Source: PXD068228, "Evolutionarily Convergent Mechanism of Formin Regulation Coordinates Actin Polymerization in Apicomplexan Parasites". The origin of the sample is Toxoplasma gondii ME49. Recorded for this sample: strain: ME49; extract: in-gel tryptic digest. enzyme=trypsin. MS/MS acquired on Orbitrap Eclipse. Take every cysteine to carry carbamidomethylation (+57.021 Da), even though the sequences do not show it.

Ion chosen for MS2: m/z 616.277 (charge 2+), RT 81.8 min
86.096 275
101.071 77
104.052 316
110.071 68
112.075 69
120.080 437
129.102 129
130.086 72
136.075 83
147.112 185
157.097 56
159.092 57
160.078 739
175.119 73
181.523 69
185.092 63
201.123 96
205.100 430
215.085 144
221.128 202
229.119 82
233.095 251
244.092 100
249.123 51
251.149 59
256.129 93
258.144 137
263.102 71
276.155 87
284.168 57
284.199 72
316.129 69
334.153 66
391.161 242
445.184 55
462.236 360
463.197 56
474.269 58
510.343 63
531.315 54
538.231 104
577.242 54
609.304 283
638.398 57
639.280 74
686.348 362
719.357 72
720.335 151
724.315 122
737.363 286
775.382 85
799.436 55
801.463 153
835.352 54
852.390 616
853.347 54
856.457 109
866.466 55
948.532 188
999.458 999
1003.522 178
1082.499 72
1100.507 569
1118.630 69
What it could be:
#1 MTFDQFWEK [very high]
Intensity explained: 64%
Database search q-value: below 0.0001
Protein: Glucose-6-phosphate 1-dehydrogenase (TGME49_278830, A0A125YW58)
Precursor neutral mass: 1230.539 Da
Order taken from the database: none
Peak annotations:
86.096 275 n/a
101.071 77 Imm-Q
104.052 316 Imm-M
110.071 68 n/a
112.075 69 n/a
120.080 437 Imm-F
129.102 129 y1-H2O
130.086 72 y1-NH3
136.075 83 n/a
147.112 185 y1
157.097 56 n/a
159.092 57 Imm-W
160.078 739 n/a
175.119 73 n/a
181.523 69 n/a
185.092 63 n/a
201.123 96 n/a
205.100 430 a2
215.085 144 b2-H2O
221.128 202 internal TF-CO
229.119 82 n/a
233.095 251 b2
244.092 100 internal DQ
249.123 51 internal TF
251.149 59 n/a
256.129 93 n/a
258.144 137 y2-H2O
263.102 71 internal FD
276.155 87 y2
284.168 57 n/a
284.199 72 n/a
316.129 69 internal WE
334.153 66 internal FW
391.161 242 internal FDQ
445.184 55 internal FWE-H2O
462.236 360 y3
463.197 56 internal FWE
474.269 58 n/a
510.343 63 n/a
531.315 54 n/a
538.231 104 internal FDQF
577.242 54 internal DQFW
609.304 283 y4
638.398 57 n/a
639.280 74 n/a
686.348 362 n/a
719.357 72 y5-H2O
720.335 151 y5-NH3
724.315 122 n/a
737.363 286 y5
775.382 85 n/a
799.436 55 n/a
801.463 153 n/a
835.352 54 n/a
852.390 616 y6
853.347 54 n/a
856.457 109 n/a
866.466 55 n/a
948.532 188 n/a
999.458 999 y7
1003.522 178 n/a
1082.499 72 y8-H2O
1100.507 569 y8
1118.630 69 n/a